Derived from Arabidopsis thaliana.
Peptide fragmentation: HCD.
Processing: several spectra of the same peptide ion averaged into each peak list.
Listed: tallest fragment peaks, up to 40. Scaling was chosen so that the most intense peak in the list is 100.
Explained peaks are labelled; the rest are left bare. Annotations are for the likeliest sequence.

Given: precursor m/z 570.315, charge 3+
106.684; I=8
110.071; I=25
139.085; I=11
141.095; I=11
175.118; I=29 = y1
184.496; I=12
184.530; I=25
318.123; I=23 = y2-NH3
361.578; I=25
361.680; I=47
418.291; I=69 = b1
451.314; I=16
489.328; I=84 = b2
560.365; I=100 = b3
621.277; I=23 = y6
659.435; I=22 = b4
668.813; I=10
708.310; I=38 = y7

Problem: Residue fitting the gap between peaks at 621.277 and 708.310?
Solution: The match is serine (S): gap 87.033, residue mass 87.032.

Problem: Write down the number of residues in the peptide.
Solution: The peptide is 14 residues long.

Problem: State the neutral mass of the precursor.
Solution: The calculation (m/z − 1.00728) × 3 returns 1707.923 Da.

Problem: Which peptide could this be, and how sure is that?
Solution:
1) (itraq8)-IAAVQTLSGTGAC(cam)R, probability 99%

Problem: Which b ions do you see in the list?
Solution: b1, b2, b3 and b4.

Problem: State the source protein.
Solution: Aspartate aminotransferase, mitochondrial (ASP1, P46643), residues 125 to 138.

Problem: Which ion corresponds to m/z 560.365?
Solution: For m/z 560.365, the assignment is b3: the first 3 residues (IAA), charge 1+.